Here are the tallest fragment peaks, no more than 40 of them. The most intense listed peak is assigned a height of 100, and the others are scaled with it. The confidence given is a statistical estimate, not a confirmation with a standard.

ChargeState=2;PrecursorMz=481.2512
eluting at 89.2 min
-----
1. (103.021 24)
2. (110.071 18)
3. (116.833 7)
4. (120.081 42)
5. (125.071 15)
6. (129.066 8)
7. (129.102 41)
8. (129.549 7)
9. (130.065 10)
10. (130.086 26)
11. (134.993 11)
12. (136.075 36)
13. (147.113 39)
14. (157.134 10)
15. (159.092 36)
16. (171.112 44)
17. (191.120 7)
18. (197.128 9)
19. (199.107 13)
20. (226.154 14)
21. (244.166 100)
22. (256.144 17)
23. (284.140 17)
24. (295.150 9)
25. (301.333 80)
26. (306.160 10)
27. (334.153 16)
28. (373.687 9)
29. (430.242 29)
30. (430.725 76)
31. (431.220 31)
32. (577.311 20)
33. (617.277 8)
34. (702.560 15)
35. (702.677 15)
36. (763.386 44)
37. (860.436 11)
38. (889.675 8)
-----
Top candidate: TPWFWPK
Match confidence: confident
Chemical formula: C51H64N10O9
Calculated mass: 960.4858 Da
Error: +2.2 ppm
Backbone bonds with an ion: 6 of 6
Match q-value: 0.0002
Source protein: G-protein coupled receptor-associated sorting protein 1 (Gprasp1, Q5U4C1)
Protein positions: 258-264
Organism: Mus musculus
Measured neutral mass: 960.488 Da
Interpreted peaks: 120.081 [immonium F] | 129.102 [y1-18] | 130.086 [y1-17] | 147.113 [y1] | 159.092 [immonium W] | 171.112 [a2] | 199.107 [b2] | 226.154 [y2-18] | 244.166 [y2] | 256.144 [int(PW-28)] | 284.140 [int(PW)] | 306.160 [int(WF-28)] | 334.153 [int(WF)] | 373.687 [y5-17(2+)] | 430.242 [y3] | 430.725 [y6(2+)] | 577.311 [y4] | 763.386 [y5] | 860.436 [y6]

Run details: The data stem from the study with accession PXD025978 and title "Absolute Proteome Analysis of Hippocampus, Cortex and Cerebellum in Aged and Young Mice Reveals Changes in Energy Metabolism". The sample comes from Mus musculus. Recorded for this sample: strain: C57BL/10J; extract: SDS lysate, MED FASP LysC and trypsin digest. The proteins underwent trypsin digestion. The measurements used Q Exactive HF as the mass spectrometer and HCD for fragmentation.